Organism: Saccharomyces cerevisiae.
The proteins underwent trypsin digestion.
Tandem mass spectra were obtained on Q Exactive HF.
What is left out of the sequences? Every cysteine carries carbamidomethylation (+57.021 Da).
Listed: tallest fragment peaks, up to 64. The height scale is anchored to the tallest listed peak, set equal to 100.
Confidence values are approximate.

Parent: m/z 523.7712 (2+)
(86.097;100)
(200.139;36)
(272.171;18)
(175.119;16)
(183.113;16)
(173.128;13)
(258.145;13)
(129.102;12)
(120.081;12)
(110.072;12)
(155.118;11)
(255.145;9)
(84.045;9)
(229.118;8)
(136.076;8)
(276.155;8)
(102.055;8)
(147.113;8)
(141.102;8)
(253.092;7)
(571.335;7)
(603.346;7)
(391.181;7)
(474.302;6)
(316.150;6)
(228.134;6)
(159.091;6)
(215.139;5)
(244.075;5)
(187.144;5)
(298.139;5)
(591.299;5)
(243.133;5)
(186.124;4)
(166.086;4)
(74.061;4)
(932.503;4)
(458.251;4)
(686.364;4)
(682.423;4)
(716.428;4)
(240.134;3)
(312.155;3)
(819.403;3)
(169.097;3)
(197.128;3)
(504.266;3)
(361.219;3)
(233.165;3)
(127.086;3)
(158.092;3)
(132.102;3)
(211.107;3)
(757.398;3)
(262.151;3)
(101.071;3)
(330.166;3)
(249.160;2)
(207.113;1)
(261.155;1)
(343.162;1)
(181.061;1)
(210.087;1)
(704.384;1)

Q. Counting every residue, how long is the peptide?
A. The peptide has 9 residues.

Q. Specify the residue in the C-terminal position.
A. K, lysine.

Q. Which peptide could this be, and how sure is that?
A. NIDLSLDEK, probability 99%

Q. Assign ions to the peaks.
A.
  147.113 y_1
  276.155 y_2
  391.181 y_3
  504.266 y_4
  591.299 y_5
  704.384 y_6
  819.403 y_7
  932.503 y_8
  228.134 b_2
  343.162 b_3
  129.102 y_1-H2O
  258.145 y_2-H2O
  211.107 b_2-NH3
  200.139 a_2
  229.118 ID internal
  298.139 DLS-H2O internal
  316.150 DLS internal
  84.045 immonium E-H2O
  86.097 immonium L/I
  102.055 immonium E